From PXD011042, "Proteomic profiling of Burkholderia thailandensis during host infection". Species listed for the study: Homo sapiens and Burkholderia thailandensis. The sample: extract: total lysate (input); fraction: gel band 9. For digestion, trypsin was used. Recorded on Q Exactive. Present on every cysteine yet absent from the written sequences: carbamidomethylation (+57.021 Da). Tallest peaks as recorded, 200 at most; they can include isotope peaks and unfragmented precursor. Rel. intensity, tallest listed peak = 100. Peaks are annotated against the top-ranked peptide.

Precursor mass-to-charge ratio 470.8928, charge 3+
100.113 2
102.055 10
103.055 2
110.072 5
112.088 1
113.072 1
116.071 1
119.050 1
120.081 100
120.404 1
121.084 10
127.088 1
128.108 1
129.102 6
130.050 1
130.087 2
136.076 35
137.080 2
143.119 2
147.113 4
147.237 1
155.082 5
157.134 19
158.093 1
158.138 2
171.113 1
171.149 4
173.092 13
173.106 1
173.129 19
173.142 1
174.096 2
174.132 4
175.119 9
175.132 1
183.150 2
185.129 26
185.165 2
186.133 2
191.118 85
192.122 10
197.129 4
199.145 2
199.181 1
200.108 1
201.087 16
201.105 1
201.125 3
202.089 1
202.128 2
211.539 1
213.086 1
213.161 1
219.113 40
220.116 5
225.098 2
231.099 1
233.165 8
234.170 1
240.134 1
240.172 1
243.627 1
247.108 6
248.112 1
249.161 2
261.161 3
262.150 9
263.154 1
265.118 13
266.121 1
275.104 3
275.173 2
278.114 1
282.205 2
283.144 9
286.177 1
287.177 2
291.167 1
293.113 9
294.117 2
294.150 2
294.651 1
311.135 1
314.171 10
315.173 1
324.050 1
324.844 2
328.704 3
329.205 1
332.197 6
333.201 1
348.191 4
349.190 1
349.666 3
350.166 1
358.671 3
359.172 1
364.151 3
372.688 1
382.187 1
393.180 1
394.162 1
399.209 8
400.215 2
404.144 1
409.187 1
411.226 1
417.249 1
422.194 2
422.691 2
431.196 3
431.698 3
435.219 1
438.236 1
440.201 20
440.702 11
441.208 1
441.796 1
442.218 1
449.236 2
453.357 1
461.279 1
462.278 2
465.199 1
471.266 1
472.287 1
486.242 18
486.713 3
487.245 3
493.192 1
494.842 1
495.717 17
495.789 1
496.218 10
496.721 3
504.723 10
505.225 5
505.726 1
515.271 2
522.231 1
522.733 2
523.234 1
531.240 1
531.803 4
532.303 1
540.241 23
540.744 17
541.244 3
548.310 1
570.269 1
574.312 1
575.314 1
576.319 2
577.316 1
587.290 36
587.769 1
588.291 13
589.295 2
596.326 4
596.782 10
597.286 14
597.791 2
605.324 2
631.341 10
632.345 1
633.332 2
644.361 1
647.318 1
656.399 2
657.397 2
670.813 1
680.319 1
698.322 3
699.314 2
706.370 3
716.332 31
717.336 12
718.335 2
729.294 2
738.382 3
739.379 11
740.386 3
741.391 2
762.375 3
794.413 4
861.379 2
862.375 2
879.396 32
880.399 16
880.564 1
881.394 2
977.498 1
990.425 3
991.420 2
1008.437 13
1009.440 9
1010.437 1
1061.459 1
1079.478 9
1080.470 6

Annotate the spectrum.
- 102.055: Imm-E
- 110.072: Imm-H
- 112.088: Imm-R-NH3
- 120.081: Imm-F
- 121.084: Imm-F M+1
- 136.076: Imm-Y
- 137.080: Imm-Y M+1
- 157.134: internal LA-CO
- 158.093: y1-NH3
- 158.138: internal LA-CO M+1
- 173.092: internal AE-CO
- 175.119: y1
- 185.129: internal LA
- 186.133: internal LA M+1
- 191.118: a2
- 192.122: a2 M+1
- 200.108: y3 2+
- 201.087: internal AE
- 201.105: b2-H2O
- 202.089: internal AE M+1
- 213.086: internal ET-H2O
- 219.113: b2
- 220.116: b2 M+1
- 225.098: internal SH
- 231.099: internal ET
- 233.165: internal FL-CO
- 234.170: internal FL-CO M+1
- 243.627: y4 2+
- 261.161: internal FL
- 262.150: y2
- 263.154: y2 M+1
- 265.118: internal EY-CO
- 266.121: internal EY-CO M+1
- 275.104: internal EY-H2O
- 293.113: internal EY
- 294.117: internal EY M+1
- 294.150: y5 2+
- 294.651: y5 2+ M+1
- 314.171: internal LAE
- 315.173: internal LAE M+1
- 332.197: b3
- 333.201: b3 M+1
- 349.666: y6-H2O 2+
- 350.166: y6-H2O 2+ M+1
- 358.671: y6 2+
- 359.172: y6 2+ M+1
- 364.151: internal AEY
- 382.187: y3-NH3
- 394.162: internal YET
- 399.209: y3
- 400.215: y3 M+1
- 431.196: y7-H2O 2+
- 431.698: y7-H2O 2+ M+1
- 440.201: y7 2+
- 440.702: y7 2+ M+1
- 441.208: y7 2+ M+2
- 486.242: y4
- 487.245: y4 M+1
- 493.192: internal AEYE
- 495.717: y8-H2O 2+
- 496.218: y8-H2O 2+ M+1
- 496.721: y8-H2O 2+ M+2
- 504.723: y8 2+
- 505.225: y8 2+ M+1
- 505.726: y8 2+ M+2
- 531.240: y9-H2O 2+
- 540.241: y9 2+
- 540.744: y9 2+ M+1
- 541.244: y9 2+ M+2
- 570.269: y5-NH3
- 587.290: y5
- 588.291: y5 M+1
- 589.295: y5 M+2
- 596.782: y10 2+
- 597.286: y10 2+ M+1
- 597.791: y10 2+ M+2
- 698.322: y6-H2O
- 716.332: y6
- 717.336: y6 M+1
- 718.335: y6 M+2
- 861.379: y7-H2O
- 862.375: y7-H2O M+1
- 879.396: y7
- 880.399: y7 M+1
- 990.425: y8-H2O
- 991.420: y8-H2O M+1
- 1008.437: y8
- 1009.440: y8 M+1
- 1010.437: y8 M+2
- 1061.459: y9-H2O
- 1079.478: y9

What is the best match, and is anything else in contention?
AFLAEYETSHSR
Posterior probability: 0.99
Could also be: n/a

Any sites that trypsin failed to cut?
No, none.